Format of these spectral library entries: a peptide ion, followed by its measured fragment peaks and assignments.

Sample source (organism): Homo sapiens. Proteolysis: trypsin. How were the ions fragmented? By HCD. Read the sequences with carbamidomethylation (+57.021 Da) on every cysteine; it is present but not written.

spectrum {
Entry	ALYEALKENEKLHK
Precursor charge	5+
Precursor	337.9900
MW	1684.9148
110.071  12.6 [imm H]
119.049  13.3
120.081  12.6
129.102  48.1 [y1-H2O]
129.111  3.6
130.086  9.6 [y1-NH3]
136.065  3.5
136.075  100.0 [imm Y]
147.044  10.2
147.112  4.4 [y1]
156.077  5.0
157.133  35.7 [a2]
173.092  3.5
175.119  5.3
185.128  5.2 [b2]
202.087  4.1
205.097  3.7
249.159  4.9
251.150  11.8
258.962  2.5
265.118  25.6
266.161  10.3 [y2-H2O]
284.171  3.2 [y2]
286.180  2.3
293.113  9.7
303.874  2.1
305.991  5.1
312.496  2.7
364.150  4.3 [internal-YEA]
371.238  21.5
373.201  3.6
374.219  5.0
376.710  2.9
397.259  2.9 [y3]
397.899  3.3
434.910  11.0
435.243  20.9
440.237  5.7 [y7-H2O 2+]
440.912  18.8
441.584  10.1
449.241  4.7 [y7 2+]
483.596  2.8
496.776  3.2
501.941  3.0
504.286  10.1 [y8-H2O 2+]
504.779  4.1 [y8-NH3 2+]
513.291  12.9 [y8 2+]
527.331  14.2
540.806  2.6
569.834  5.6 [y9 2+]
570.327  3.9
587.818  4.7
588.312  3.9
596.826  5.0
597.325  5.4
605.348  5.6 [y10 2+]
660.869  5.6 [y11-H2O 2+]
708.574  3.6
708.695  2.9
747.979  3.2
751.377  3.5
879.475  4.2 [y7-H2O]
948.589  2.9
1611.645  3.2
}
Confidence: 99%